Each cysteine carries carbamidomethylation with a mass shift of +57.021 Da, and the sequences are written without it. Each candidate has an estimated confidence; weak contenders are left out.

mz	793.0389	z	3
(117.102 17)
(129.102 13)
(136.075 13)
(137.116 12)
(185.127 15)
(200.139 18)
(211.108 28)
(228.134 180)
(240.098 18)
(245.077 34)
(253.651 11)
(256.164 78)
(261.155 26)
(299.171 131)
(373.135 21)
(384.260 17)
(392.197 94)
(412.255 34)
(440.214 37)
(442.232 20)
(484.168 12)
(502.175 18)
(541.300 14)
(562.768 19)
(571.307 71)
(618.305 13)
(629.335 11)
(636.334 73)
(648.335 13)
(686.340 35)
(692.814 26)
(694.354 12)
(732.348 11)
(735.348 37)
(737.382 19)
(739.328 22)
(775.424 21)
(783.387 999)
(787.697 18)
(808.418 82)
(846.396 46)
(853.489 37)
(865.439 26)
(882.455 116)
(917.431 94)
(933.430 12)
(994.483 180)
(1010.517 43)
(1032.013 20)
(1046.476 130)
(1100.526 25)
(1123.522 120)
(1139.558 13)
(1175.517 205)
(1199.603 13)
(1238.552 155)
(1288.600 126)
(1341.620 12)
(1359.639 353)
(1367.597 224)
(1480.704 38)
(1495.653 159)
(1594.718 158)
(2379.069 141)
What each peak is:
185.127  y(1) +R(+10.01)
256.164  y(2) +A
571.307  y(5) +SID
686.340  y(6) +D
783.387  y(7) +P
392.197  y(7)++
882.455  y(8) +V
1010.517  y(9) +Q
1139.558  y(10) +E
440.214  b(4)
636.334  b(6) +PV
737.382  b(7) +T
808.418  b(8) +A
865.439  b(9) +G
994.483  b(10) +E
1123.522  b(11) +E
1238.552  b(12) +D
1367.597  b(13) +E
1495.653  b(14) +Q
1594.718  b(15) +V
846.396  b(16)++ +P
739.328  b(14)-H2O++
200.139  internal QV-CO
228.134  internal QV
245.077  internal ED
373.135  internal DEQ
502.175  internal EDEQ
Likeliest peptide: SGER(+10.01)PVTAGEEDEQVPDSIDAR(+10.01), probability 99%
Molecular formula: C83[13C]12H153N21[15N]8O41; Calculated mass: 2376.0944 Da; Share of listed intensity explained: 63%; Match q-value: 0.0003; Protein match: Cytosolic iron-sulfur assembly component 2B (CIAO2B, Q9Y3D0); Precursor neutral mass: 2376.095 Da

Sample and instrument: The biological material was derived from Homo sapiens. Sample details: strain: Jurkat T cells with heavy-labelled Raji B cells; material: PD-1-OST affinity-purified complexes from cell lysate; extract: Strep-Tactin affinity purification. The peptides come from proteins digested with trypsin. MS/MS acquired on Orbitrap Fusion Lumos. Where isotope peaks gave a fragment's charge, it was converted to its singly charged m/z.